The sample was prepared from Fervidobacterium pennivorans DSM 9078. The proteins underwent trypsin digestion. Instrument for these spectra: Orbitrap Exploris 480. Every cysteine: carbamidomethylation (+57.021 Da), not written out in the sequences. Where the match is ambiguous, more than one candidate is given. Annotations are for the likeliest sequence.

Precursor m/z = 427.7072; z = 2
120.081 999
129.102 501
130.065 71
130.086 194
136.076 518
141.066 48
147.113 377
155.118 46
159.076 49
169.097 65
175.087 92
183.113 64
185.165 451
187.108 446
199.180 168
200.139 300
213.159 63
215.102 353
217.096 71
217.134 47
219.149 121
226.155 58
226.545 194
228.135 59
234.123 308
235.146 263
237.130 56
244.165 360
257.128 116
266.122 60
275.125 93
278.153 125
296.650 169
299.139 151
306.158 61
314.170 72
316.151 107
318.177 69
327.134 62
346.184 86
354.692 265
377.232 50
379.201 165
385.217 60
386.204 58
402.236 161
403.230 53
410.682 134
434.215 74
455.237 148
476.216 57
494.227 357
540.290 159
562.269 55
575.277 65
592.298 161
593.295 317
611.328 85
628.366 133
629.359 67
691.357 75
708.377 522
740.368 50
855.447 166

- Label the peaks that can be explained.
  147.113 (y1), 278.153 (y2), 379.201 (y3), 494.227 (y4), 593.295 (y5), 740.368 (y6), 476.216 (b4), 129.102 (y1-H2O), 130.086 (y1-NH3), 234.123 (a2), 316.151 (int(VDT)), 120.081 (F immonium)

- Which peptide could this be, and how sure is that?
  - NFVDTMK | 0.99
Probably mixed in: IVDVFPAHQQK (3+, m/z 427.90): 213.159 (b2), 403.230 (y3), 540.290 (y4), 611.328 (y5), 708.377 (y6), 855.447 (y7)